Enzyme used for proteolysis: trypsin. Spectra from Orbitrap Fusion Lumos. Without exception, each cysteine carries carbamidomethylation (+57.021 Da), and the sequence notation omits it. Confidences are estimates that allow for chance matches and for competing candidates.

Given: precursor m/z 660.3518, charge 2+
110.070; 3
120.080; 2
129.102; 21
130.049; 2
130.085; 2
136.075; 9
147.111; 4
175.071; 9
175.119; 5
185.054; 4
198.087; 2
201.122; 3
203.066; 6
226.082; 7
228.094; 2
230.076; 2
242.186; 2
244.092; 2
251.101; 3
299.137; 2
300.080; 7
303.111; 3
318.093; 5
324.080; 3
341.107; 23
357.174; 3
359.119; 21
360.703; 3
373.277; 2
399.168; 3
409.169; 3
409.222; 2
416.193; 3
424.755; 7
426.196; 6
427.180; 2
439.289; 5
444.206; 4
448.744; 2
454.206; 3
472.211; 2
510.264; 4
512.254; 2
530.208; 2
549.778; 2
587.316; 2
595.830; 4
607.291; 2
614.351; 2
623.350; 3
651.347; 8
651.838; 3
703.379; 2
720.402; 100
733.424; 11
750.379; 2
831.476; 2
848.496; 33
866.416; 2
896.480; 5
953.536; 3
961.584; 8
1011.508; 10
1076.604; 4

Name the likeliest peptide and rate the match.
{"ENDIKPLTSFR": "very strong, 99%"}

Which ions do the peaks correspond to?
mz,ion
175.119,y1
409.222,y3
510.264,y4
623.350,y5
720.402,y6
360.703,y6++
848.496,y7
424.755,y7++
961.584,y8
1076.604,y9
595.830,y10++
244.092,b2
359.119,b3
472.211,b4
703.379,y6-NH3
831.476,y7-NH3
587.316,y10-NH3++
226.082,b2-H2O
341.107,b3-H2O
444.206,a4
651.347,p-H2O++
651.838,p-NH3++
230.076,int ND
242.186,int IK
120.080,immonium F

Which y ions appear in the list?
y1, y3, y4, y5, y6, y7, y8, y9 and y10.

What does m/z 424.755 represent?
Peak at m/z 424.755, assigned y7++: the last 7 residues (KPLTSFR), charge 2+.

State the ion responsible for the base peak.
Assignment for m/z 720.402: y6, i.e. the last 6 residues (PLTSFR), charge 1+.